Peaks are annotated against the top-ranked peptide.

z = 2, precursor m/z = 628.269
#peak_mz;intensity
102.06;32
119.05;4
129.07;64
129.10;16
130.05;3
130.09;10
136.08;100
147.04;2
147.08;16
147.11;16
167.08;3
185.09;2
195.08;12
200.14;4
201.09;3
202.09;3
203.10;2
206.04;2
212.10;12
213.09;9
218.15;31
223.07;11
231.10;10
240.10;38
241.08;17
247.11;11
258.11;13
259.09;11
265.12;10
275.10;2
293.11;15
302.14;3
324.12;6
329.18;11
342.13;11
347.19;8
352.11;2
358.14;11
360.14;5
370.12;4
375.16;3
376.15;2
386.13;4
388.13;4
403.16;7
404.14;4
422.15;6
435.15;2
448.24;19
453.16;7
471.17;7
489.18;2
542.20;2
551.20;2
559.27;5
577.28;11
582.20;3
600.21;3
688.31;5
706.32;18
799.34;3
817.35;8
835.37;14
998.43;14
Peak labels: 102.06 -> a1, 129.10 -> y1-H2O, 130.09 -> y1-NH3, 136.08 -> Imm-Y, 147.11 -> y1, 200.14 -> y2-H2O, 201.09 -> internal EA, 203.10 -> internal ET-CO, 213.09 -> internal ET-H2O, 218.15 -> y2, 231.10 -> internal ET, 240.10 -> b2-H2O, 241.08 -> b2-NH3, 258.11 -> b2, 259.09 -> internal EE, 265.12 -> internal YE-CO, 275.10 -> internal YE-H2O, 293.11 -> internal YE, 302.14 -> internal TEA, 329.18 -> y3-H2O, 342.13 -> internal EET-H2O, 347.19 -> y3, 360.14 -> internal EET, 370.12 -> internal EEE-H2O, 388.13 -> internal EEE, 403.16 -> b3-H2O, 404.14 -> b3-NH3, 422.15 -> internal YEE, 448.24 -> y4, 489.18 -> internal EEET, 551.20 -> internal YEEE, 559.27 -> y5-H2O, 577.28 -> y5, 688.31 -> y6-H2O, 706.32 -> y6, 817.35 -> y7-H2O, 835.37 -> y7, 998.43 -> y8
Possible sequences:
  EQYEEETEAK (prob. 0.99)
Theoretical neutral mass: 1254.5252 Da
Cleavages seen: 8 of 9
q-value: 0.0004
Order taken from the database: E1-Q2

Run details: Sample source (organism): Homo sapiens. Experimental condition: material: normal palmar fascia explant tissue; clinical group: normal (carpal tunnel surgery control). Proteins were subjected to digestion with trypsin. Acquisition was done on Q Exactive.